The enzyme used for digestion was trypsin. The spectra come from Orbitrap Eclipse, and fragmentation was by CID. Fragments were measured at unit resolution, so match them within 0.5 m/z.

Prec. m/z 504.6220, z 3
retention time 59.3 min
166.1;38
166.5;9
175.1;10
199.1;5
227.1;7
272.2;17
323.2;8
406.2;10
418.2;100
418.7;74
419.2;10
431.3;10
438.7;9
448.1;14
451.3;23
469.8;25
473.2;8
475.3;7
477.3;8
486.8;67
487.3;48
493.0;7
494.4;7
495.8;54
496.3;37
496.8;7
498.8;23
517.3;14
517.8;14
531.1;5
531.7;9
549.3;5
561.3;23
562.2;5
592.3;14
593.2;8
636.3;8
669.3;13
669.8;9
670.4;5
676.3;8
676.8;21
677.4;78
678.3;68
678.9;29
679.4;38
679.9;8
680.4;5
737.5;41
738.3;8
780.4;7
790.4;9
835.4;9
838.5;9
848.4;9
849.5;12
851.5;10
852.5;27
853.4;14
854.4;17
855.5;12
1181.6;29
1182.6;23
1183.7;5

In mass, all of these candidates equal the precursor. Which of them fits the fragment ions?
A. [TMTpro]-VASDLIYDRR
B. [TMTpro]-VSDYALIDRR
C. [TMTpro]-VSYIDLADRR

A fits best.

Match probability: 99%
Assignments: y_1 = 175.1; y_2^2 = 166.1; y_6 = 835.4; y_6^2 = 418.2; b_2 = 475.3; b_4 = 677.4; b_5 = 790.4; b_8 = 1181.6; b_9^2 = 669.3; y_4-NH3 = 592.3; prec-H2O^3 = 498.8; b_8 M+1 = 1182.6